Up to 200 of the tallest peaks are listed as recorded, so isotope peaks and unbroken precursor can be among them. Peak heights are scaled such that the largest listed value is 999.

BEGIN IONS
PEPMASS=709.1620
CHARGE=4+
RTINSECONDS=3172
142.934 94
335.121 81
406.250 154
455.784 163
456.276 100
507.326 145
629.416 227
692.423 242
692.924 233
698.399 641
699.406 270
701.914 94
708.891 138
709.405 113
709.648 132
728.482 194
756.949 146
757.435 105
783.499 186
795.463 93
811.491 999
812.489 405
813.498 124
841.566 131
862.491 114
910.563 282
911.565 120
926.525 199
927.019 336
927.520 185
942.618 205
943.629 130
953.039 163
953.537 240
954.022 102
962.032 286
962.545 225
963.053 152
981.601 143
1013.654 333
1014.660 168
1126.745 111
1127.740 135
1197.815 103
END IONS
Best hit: no peptide assigned
Precursor neutral mass: 2832.619 Da

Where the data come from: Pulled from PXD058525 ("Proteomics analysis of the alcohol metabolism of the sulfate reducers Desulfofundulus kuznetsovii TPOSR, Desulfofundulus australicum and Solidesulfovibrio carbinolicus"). Sample conditions: material: cells; genotype: wild type; treatment: electron donor: ethanol; dose: 20 mM; medium: sulfate basal medium with cobalt and vitamin B12; time: mid-exponential phase. The digest was prepared with trypsin. Note that the data were acquired on Orbitrap Exploris 480 with HCD fragmentation.